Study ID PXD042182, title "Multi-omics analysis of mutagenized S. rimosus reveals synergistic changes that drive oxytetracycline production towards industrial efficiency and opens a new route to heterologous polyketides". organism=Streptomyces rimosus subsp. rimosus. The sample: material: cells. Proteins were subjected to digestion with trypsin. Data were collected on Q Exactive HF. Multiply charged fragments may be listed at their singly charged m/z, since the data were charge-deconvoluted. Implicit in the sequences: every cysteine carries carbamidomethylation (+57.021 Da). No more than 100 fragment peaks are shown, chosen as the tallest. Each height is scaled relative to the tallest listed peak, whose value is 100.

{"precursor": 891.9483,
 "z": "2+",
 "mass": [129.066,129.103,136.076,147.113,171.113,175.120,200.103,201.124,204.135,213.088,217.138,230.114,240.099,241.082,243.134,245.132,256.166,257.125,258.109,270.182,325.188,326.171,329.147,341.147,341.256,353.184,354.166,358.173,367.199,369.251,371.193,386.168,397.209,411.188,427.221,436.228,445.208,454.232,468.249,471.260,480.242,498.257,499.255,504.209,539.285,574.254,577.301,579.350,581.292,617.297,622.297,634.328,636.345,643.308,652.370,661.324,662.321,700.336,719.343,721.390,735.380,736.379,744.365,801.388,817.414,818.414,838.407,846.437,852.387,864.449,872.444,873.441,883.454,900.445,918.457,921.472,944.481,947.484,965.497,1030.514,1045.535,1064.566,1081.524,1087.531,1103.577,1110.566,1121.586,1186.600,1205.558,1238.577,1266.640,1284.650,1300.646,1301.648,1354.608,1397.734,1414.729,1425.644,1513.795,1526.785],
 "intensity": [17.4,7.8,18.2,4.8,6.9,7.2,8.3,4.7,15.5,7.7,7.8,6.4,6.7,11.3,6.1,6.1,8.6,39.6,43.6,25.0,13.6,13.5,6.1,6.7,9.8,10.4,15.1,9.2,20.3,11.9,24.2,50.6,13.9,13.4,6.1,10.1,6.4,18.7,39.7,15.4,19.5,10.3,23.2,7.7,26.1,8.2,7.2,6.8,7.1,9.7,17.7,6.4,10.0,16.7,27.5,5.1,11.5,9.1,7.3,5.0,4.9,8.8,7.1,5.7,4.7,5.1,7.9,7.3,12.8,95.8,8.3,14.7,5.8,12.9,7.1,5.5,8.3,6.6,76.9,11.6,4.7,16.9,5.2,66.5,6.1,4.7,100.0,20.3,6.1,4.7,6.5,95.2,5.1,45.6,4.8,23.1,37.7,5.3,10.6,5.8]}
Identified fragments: 1121.586 (y11), 864.449 (y8), 1284.650 (y12), 965.497 (y9), 386.168 (b4), 258.109 (int. QE), 468.249 (y4), 257.125 (b3), 652.370 (y6), 539.285 (y5), 371.193 (int. QEL), 499.255 (b5), 1397.734 (y13), 367.199 (y3), 136.076 (Imm-Y), 129.066 (b2), 1064.566 (y10), 204.135 (y2), 471.260 (a5), 397.209 (int. PDLA), 326.171 (int. PDL), 662.321 (b6), 353.184 (int. QEL-H2O), 498.257 (int. PDLAT), 358.173 (a4), 200.103 (int. AQ), 129.103 (y1-H2O), 213.088 (int. PD), 719.343 (b7), 846.437 (y8-H2O), 240.099 (b3-NH3), 947.484 (y9-H2O), 1266.640 (y12-H2O), 230.114 (int. QE-CO), 427.221 (int. TPDL), 1103.577 (y11-H2O), 243.134 (int. EL), 329.147 (int. AQE), 1526.785 (y14), 801.388 (b8-NH3), 661.324 (int. PDLATY), 818.414 (b8), 147.113 (y1), 201.124 (int. VT)
Top hit: GAQELYGVTPDLATYGK (confident, 99%)
Elemental formula: C80H123N19O27
Explained intensity: 60%
Cleavages seen: 14 of 16
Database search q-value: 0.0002
Protein's organism: Streptomyces rimosus
Residues whose order the peaks leave open: G1-A2, P10-D11